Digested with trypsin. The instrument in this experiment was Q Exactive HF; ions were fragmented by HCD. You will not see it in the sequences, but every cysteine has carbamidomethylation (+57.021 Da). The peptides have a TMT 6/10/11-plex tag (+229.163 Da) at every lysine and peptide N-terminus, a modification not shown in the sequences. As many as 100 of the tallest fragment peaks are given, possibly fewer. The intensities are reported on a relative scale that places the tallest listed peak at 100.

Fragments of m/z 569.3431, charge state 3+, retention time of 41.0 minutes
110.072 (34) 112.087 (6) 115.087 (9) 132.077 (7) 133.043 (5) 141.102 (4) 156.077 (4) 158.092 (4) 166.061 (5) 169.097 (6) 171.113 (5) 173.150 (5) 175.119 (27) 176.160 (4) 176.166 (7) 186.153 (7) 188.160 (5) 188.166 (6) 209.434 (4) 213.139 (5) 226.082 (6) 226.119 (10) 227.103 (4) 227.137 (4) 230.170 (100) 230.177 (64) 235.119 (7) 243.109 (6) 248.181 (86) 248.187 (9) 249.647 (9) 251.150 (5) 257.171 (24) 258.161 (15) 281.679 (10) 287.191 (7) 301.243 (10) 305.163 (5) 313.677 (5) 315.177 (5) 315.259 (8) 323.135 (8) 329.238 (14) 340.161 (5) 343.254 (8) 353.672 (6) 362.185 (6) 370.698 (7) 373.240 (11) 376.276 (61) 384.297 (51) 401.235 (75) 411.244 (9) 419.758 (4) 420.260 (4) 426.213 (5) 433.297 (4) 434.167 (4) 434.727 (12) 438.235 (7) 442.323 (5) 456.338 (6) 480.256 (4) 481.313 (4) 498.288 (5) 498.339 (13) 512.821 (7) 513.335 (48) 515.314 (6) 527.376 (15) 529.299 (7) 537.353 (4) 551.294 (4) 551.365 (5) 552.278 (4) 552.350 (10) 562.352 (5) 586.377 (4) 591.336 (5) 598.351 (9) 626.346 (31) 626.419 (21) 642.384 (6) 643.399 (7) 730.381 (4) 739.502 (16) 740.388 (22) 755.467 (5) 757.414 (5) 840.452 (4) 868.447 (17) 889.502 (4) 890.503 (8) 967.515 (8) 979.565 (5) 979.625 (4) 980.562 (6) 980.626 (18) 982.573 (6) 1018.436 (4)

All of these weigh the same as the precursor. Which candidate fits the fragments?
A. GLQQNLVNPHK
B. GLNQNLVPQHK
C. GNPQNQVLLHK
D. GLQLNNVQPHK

C, peptide GNPQNQVLLHK. Count the b and y ions that match: 5 for A, 5 for B, 12 for C and 5 for D.

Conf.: near certain, 99%
Peak identities:
- H immonium, 110.072
- tag ion, 230.170
- y2^2, 257.171
- b1, 287.191
- NPQ internal, 340.161
- a2, 373.240
- y1, 376.276
- b2, 401.235
- b3, 498.288
- y2, 513.335
- a4, 598.351
- b4, 626.346
- y3, 626.419
- y4, 739.502
- b5, 740.388
- a6, 840.452
- b6, 868.447
- b7, 967.515